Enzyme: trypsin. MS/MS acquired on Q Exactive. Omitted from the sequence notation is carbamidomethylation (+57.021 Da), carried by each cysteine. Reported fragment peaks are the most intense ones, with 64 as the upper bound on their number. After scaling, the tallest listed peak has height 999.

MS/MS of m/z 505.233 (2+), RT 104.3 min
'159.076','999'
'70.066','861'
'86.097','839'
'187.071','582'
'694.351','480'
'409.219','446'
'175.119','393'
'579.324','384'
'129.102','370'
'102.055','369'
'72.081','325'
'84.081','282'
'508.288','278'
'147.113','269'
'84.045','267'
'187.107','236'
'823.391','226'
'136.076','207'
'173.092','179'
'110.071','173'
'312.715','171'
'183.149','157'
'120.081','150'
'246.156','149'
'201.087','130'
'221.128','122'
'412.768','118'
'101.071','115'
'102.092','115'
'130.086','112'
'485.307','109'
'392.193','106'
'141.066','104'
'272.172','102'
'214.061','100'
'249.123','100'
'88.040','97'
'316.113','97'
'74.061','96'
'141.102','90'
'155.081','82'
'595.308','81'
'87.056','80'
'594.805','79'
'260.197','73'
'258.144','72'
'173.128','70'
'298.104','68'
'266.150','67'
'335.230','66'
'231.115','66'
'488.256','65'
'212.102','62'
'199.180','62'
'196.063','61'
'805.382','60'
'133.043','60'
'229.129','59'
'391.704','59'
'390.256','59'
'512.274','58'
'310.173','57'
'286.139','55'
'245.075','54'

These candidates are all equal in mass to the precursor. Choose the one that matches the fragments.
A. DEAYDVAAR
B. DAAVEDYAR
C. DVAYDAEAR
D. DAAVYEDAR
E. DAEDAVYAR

E (DAEDAVYAR). Count the b and y ions that match: 6 for A, 5 for B, 3 for C, 4 for D and 9 for E.

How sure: 0.99
Assignments: 72.081 imm V | 84.045 imm E-H2O | 88.040 a(1) | 102.055 imm E | 136.076 imm Y | 159.076 a(2) | 173.092 int(AE-CO) | 175.119 y(1) | 187.071 b(2) | 201.087 int(AE) | 229.129 y(2)-NH3 | 245.075 int(ED) | 246.156 y(2) | 286.139 int(DAV) | 298.104 b(3)-H2O | 316.113 b(3) | 392.193 y(3)-NH3 | 409.219 y(3) | 508.288 y(4) | 579.324 y(5) | 694.351 y(6) | 805.382 y(7)-H2O | 823.391 y(7)